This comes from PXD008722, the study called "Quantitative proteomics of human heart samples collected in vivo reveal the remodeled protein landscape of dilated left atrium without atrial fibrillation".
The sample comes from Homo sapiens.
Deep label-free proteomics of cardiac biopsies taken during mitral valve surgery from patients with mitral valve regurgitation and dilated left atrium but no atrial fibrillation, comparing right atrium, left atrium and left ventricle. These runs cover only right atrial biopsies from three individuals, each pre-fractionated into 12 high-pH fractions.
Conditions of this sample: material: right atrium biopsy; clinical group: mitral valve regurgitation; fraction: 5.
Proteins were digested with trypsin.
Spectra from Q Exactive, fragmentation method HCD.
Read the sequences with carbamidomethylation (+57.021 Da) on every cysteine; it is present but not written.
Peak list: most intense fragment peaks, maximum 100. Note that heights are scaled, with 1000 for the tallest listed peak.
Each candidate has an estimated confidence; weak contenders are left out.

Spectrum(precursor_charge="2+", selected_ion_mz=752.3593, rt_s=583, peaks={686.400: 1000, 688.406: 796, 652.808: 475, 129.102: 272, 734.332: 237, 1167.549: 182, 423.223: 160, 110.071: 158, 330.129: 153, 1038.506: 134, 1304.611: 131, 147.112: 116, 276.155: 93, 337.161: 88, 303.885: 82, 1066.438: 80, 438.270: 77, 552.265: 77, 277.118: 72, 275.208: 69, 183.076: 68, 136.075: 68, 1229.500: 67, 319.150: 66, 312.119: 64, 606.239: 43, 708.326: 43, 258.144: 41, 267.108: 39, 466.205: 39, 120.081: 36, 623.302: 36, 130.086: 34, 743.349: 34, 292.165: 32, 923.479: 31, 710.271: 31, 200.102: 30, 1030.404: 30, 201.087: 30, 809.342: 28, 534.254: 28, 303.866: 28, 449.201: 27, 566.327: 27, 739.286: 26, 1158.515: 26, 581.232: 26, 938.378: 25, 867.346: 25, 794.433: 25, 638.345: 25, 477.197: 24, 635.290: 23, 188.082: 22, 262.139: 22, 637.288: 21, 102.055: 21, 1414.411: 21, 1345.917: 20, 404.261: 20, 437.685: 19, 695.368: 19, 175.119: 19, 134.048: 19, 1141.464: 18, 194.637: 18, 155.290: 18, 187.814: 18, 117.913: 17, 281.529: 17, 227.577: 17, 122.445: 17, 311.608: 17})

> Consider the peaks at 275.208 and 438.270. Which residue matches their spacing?
The separation is 163.062, consistent with tyrosine (Y) at residue mass 163.063.

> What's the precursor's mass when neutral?
Evaluating 2 × (m/z − 1.00728) gives 1502.704 Da.

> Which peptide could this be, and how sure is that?
AQHEDQ[Deamidated]VEQYKK
Posterior probability: 0.99

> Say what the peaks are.
immonium E (102.055); immonium H (110.071); y1-18 (129.102); y1-17 (130.086); immonium Y (136.075); y1 (147.112); b2-17 (183.076); b2 (200.102); y2 (275.208); b3-18 (319.150); b3 (337.161); y3 (438.270); b4 (466.205); y4 (566.327); b5 (581.232); y10^2 (652.808); y5 (695.368); y11-17^2 (708.326); b6 (710.271); precursor-18^2 (743.349); y6 (794.433); b7 (809.342); y7 (923.479); b8 (938.378); y8 (1038.506); b9 (1066.438); y9 (1167.549); b10 (1229.500); y10 (1304.611)

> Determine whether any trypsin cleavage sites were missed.
No cut occurred after K11, so the count is 1.

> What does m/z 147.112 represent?
It is y1 at m/z 147.112: the last residue (K), charge 1+.